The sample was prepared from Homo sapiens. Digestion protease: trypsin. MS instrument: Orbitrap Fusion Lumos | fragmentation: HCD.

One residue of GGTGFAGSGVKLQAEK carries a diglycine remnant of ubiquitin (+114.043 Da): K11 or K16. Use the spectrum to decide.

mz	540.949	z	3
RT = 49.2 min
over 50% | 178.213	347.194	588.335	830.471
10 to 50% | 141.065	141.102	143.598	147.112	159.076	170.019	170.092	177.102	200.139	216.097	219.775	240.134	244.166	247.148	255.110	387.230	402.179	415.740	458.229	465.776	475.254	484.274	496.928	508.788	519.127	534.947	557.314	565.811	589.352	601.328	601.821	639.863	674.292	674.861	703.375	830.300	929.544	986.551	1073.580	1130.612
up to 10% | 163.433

GGTGFAGSGVK[GG]LQAEK, with K11 as the site. Evidence: y3 at 347.194, y4 at 475.254 and y5 at 588.335. Fits K11. Does not fit K16.

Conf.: 99%
Interpreted peaks: 141.065 (int(GT-H2O)), 147.112 (y1), 159.076 (int(GT)), 216.097 (b3), 255.110 (b4-H2O), 347.194 (y3), 402.179 (b5-H2O), 415.740 (y6 2+), 458.229 (y4-NH3), 475.254 (y4), 534.947 (prec-H2O 3+), 565.811 (y10 2+), 588.335 (y5), 601.328 (y11 2+), 674.292 (b9-H2O), 674.861 (y12 2+), 703.375 (y13 2+), 830.471 (y6), 929.544 (y7), 986.551 (y8), 1073.580 (y9), 1130.612 (y10)